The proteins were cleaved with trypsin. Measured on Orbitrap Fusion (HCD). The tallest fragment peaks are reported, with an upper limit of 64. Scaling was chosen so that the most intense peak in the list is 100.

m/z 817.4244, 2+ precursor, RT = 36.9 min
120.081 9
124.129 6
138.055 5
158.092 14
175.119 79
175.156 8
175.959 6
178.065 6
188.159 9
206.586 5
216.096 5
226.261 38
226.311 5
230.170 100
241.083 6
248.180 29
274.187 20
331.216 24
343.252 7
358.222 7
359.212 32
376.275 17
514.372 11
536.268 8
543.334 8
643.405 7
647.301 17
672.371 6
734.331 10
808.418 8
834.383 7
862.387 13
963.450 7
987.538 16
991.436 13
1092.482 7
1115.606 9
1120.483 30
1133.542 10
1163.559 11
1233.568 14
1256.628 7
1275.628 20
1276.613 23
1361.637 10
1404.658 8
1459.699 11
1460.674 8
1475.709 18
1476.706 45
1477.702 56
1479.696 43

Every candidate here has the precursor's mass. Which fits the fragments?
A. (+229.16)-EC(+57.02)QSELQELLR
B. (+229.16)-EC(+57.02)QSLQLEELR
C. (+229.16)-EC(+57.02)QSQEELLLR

C

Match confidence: near certain, 99%
Assigned peaks: 158.092 (y1-NH3+), 175.119 (y1+), 230.170 (whole tag), 331.216 (a1+), 359.212 (b1+), 514.372 (y4+), 643.405 (y5+), 647.301 (b3+), 734.331 (b4+), 808.418 (prec-H2O++), 862.387 (b5+), 987.538 (y8+), 991.436 (b6+), 1092.482 (a7+), 1115.606 (y9+), 1120.483 (b7+), 1233.568 (b8+), 1275.628 (y10+)